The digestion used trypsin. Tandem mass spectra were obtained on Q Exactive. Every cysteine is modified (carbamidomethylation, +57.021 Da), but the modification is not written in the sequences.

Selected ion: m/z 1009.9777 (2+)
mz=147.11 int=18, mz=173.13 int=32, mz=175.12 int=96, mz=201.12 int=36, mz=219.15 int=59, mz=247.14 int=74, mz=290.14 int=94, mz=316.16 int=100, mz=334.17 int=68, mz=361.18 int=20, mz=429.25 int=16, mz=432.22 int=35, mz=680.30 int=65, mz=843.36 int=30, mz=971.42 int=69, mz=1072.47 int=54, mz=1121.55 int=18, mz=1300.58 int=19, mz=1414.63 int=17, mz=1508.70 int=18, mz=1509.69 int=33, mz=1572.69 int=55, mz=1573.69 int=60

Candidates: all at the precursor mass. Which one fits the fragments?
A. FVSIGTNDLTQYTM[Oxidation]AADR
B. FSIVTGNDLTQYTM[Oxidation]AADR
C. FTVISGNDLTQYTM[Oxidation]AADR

Candidate A.

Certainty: 99%
Annotation: {"316.16": "b3-H2O", "175.12": "y1", "290.14": "y2", "247.14": "b2", "971.42": "y8", "334.17": "b3", "680.30": "y6", "1573.69": "y14 isotope", "219.15": "a2", "1572.69": "y14", "1072.47": "y9", "201.12": "internal SI", "432.22": "y4", "1509.69": "y14-CH4SO isotope", "173.13": "internal SI-CO", "843.36": "y7", "361.18": "y3", "1300.58": "y11", "1508.70": "y14-CH4SO", "1121.55": "y10-CH4SO", "1414.63": "y12", "429.25": "b4-H2O"}